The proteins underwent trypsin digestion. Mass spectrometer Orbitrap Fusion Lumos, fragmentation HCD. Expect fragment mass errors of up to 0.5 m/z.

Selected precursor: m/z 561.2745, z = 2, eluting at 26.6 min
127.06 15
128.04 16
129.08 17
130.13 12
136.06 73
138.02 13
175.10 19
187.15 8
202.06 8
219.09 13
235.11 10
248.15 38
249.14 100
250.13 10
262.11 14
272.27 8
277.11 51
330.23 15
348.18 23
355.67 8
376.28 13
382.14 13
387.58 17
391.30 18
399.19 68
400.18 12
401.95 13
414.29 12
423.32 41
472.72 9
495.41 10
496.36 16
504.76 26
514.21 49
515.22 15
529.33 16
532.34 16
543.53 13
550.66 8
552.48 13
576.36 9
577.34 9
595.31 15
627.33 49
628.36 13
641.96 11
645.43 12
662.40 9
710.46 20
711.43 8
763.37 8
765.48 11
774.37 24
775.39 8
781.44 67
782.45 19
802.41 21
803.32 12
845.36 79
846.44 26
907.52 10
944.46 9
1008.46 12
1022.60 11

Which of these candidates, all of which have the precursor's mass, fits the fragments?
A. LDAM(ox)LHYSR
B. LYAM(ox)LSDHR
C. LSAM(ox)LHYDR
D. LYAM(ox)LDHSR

Choice D (LYAM(ox)LDHSR). Count the b and y ions that match: 4 for A, 12 for B, 5 for C and 14 for D.

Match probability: 99%
Identified fragments: 136.06 = immonium Y, 175.10 = y1, 249.14 = a2, 262.11 = y2, 277.11 = b2, 330.23 = b3-H2O, 348.18 = b3, 382.14 = y3-NH3, 399.19 = y3, 400.18 = y3 13C, 423.32 = y7++, 504.76 = y8++, 514.21 = y4, 515.22 = y4 13C, 552.48 = precursor-H2O++, 627.33 = y5, 628.36 = y5 13C, 774.37 = y6, 775.39 = y6 13C, 845.36 = y7, 846.44 = y7 13C, 1008.46 = y8